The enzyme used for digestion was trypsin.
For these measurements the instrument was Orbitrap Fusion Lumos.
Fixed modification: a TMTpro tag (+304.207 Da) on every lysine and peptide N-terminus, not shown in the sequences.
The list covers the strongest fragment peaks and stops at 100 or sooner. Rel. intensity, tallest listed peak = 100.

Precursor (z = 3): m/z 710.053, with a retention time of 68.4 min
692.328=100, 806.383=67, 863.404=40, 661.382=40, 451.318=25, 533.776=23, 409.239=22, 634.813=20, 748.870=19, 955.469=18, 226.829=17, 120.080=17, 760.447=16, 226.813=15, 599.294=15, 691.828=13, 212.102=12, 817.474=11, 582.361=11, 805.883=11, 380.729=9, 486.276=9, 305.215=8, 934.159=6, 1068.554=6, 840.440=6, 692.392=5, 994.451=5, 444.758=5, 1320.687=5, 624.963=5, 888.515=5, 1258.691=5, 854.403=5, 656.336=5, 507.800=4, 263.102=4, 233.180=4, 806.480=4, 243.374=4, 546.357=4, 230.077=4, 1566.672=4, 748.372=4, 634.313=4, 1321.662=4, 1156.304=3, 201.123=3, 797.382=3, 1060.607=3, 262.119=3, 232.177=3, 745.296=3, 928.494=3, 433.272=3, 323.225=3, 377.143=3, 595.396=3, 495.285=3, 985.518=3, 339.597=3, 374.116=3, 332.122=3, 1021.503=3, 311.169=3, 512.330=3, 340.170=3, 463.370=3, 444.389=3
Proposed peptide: GALDVGATAIN(+0.98)EEMK
Posterior probability: 99%
Alternative assignments: nothing close
Modifications: deamidation on N11 | Theoretical neutral mass: 2127.1379 Da | Matched intensity: 23% | Precursor neutral mass: 2127.137 Da
Annotated peaks:
661.382	b4
451.318	y1
955.469	y5
760.447	b5
817.474	b6
582.361	y2
305.215	intact tag
1068.554	y6
840.440	y4
888.515	b7
656.336	y9(2+)
546.357	b3
1060.607	b9
433.272	b2
374.116	internal N(+0.98)EE